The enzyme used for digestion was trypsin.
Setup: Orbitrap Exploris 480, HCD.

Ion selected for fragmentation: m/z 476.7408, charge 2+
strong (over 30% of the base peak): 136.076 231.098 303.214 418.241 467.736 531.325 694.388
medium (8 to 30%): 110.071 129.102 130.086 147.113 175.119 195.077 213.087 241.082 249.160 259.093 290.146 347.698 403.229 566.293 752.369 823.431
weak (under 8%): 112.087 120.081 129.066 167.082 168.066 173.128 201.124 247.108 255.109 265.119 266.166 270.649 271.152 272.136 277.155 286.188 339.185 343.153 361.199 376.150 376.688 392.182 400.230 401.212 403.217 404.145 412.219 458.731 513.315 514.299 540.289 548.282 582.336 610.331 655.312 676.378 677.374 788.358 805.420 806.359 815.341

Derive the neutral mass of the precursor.
Neutral mass: 951.467 Da; formula: (m/z − 1.00728) × 2.

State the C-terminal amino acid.
Lysine, K.

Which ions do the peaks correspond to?
y1 +K 147.11, y2 +R 303.21, y3 +D 418.24, y4 +L 531.33, y4(2+) 266.17, y5 +Y 694.39, y5(2+) 347.70, y6 +E 823.43, y6(2+) 412.22, b2 +EE 259.09, y1-H2O 129.10, y1-NH3 130.09, y2-NH3 286.19, y3-H2O 400.23, y3-NH3 401.21, y4-H2O 513.32, y4-NH3 514.30, y5-H2O 676.38, y5-NH3(2+) 339.19, y6-H2O 805.42, y6-H2O(2+) 403.22, b2-H2O 241.08, b3-H2O 404.15, b6-H2O 788.36, a2 231.10, p-H2O(2+) 467.74, int YL-CO 249.16, int DR 272.14, int YL 277.16, int YLD 392.18, int YLDR 548.28, immonium R-NH3 112.09, immonium Y 136.08

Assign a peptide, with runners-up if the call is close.
EEYLDRK
ID confidence: confident
Not ruled out: none close

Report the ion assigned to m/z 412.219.
Assignment for m/z 412.219: y6(2+), i.e. the last 6 residues (EYLDRK), charge 2+.

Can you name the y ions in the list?
y1, y2, y3, y4, y5 and y6.

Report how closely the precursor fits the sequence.
Calc. m/z 476.7404, error +0.9 ppm.

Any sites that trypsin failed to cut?
The chain stayed uncut after R6, which makes 1.